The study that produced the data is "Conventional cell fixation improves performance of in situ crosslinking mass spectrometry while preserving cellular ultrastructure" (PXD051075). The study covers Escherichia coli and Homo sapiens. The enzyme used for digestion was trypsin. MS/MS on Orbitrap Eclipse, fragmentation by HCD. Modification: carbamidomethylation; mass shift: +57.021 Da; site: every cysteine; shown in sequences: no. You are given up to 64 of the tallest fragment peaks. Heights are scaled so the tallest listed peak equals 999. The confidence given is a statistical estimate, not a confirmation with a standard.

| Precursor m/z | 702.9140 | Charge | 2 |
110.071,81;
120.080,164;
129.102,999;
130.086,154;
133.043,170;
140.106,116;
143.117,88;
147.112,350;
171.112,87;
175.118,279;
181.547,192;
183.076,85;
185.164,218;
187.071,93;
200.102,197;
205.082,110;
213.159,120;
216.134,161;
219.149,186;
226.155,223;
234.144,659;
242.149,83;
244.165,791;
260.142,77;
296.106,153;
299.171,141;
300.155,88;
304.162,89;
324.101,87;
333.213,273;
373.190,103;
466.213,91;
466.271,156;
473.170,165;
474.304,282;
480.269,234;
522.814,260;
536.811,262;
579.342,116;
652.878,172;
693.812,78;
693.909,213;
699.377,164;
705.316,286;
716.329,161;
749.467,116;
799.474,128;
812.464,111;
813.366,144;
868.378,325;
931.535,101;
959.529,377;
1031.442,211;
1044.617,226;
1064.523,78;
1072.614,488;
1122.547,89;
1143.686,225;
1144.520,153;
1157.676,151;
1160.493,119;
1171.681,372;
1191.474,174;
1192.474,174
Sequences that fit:
1. AVKREDLFIVSK 99%
PTMs: none; Molecular formula: C64H109N17O18; Precursor mass error: -0.1 ppm; Matched intensity: 44%; Bond coverage: 7 of 11; Organism: Homo sapiens; Neutral mass: 1403.813 Da
Annotation:
immonium F 120.080
y1-18 129.102
y1-17 130.086
a2 143.117
y1 147.112
b2 171.112
y2-18 216.134
y2 234.144
y3 333.213
b8^2 480.269
b9^2 536.811
p-18^2 693.909
b6 699.377
b7 812.464
a8 931.535
b8 959.529
a9 1044.617
b9 1072.614
a10 1143.686
b10 1171.681